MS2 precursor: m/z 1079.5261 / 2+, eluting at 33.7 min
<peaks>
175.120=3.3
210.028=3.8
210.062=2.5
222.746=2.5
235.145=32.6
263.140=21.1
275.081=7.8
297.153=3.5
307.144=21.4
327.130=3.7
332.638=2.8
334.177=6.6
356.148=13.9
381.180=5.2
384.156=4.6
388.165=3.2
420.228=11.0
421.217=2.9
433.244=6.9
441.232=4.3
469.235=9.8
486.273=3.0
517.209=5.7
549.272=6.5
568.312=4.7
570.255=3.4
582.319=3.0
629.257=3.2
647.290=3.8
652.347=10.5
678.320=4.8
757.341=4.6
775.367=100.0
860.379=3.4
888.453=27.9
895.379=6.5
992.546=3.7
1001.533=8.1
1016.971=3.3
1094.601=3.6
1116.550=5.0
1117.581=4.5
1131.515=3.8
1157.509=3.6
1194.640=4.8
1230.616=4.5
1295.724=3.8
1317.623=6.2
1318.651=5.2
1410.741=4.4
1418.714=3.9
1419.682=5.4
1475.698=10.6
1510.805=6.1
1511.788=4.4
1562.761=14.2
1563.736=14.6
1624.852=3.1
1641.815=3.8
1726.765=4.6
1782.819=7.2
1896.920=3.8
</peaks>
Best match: YVLGYSGTSNDILPEEIC[+57.0215]K
ID confidence: confident, 99%
Modifications: carbamidomethylation on C18
Calculated mass: 2157.0300 Da
Mass error: +3.5 ppm
Intensity explained: 62%
Backbone bonds with an ion: 15 of 18
Precursor neutral mass: 2157.038 Da
Assignments:
| m/z | ion |
|---|---|
| 775.367 | y6 |
| 235.145 | a2 |
| 888.453 | y7 |
| 307.144 | y2 |
| 263.140 | b2 |
| 1562.761 | y14 |
| 356.148 | internal PEE |
| 420.228 | y3 |
| 1475.698 | y13 |
| 1001.533 | y8 |
| 1782.819 | y16 |
| 433.244 | b4 |
| 334.177 | internal LGY |
| 549.272 | y4 |
| 1317.623 | y11 |
| 1116.550 | y9 |
| 678.320 | y5 |
| 1230.616 | y10 |
| 1157.509 | b11 |
| 629.257 | internal PEEIC[+57.0215] |

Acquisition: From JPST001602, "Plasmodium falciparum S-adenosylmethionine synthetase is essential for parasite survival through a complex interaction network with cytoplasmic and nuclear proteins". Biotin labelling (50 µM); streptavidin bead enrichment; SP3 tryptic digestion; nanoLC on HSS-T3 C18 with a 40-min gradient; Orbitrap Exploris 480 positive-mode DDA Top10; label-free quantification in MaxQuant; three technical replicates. Sample conditions: organism: Plasmodium falciparum; strain: NF54; extract: streptavidin pull-down of biotinylated proteins; method: nanoLC-MS/MS Orbitrap Exploris 480 DDA positive mode. Cleavage enzyme: trypsin. Peptide fragmentation: HCD.